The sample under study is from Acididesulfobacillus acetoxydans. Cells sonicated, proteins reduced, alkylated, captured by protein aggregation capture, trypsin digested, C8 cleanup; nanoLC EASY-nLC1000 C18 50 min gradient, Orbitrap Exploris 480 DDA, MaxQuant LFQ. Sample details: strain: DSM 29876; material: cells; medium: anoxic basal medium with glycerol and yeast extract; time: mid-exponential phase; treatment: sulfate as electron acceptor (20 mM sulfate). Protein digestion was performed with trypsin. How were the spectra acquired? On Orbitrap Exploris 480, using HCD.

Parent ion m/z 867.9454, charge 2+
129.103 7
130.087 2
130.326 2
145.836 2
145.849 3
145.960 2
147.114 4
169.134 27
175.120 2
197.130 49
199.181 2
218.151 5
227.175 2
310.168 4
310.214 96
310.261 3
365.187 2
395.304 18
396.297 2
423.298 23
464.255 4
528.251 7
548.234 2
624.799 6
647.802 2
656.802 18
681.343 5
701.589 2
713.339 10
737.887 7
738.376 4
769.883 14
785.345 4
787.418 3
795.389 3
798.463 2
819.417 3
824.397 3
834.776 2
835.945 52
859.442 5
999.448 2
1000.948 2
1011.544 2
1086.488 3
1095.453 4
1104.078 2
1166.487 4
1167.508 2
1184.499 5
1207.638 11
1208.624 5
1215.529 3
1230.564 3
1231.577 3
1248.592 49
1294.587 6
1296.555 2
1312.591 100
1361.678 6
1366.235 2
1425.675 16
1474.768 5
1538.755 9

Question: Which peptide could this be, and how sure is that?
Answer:
  PVLLPESERADYM(ox)AK (prob. 99%)

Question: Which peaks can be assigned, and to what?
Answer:
y1-H2O+ 129.103
y1-NH3+ 130.087
y1+ 147.114
a2+ 169.134
b2+ 197.130
LL-CO internal 199.181
y2+ 218.151
LL internal 227.175
b3+ 310.214
y3+ 365.187
a4+ 395.304
b4+ 423.298
y4-CH4SO+ 464.255
y4+ 528.251
y11-CH4SO++ 624.799
y11++ 656.802
y12-CH4SO++ 681.343
y12++ 713.339
y13-CH4SO++ 737.887
y13++ 769.883
y14-CH4SO++ 787.418
y14++ 819.417
parent-CH4SO++ 835.945
y9+ 1086.488
b11+ 1207.638
y10+ 1215.529
y11-CH4SO+ 1248.592
y11-H2O+ 1294.587
y11+ 1312.591
y12-CH4SO+ 1361.678
y12+ 1425.675
y13-CH4SO+ 1474.768
y13+ 1538.755

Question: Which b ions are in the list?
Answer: b2, b3, b4 and b11.

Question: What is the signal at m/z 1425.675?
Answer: The ion y12+ gives the peak at m/z 1425.675; it corresponds to the last 12 residues (LPESERADYMAK), charge 1+.

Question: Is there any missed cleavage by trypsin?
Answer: Cleavage did not occur after R9; the total is 1.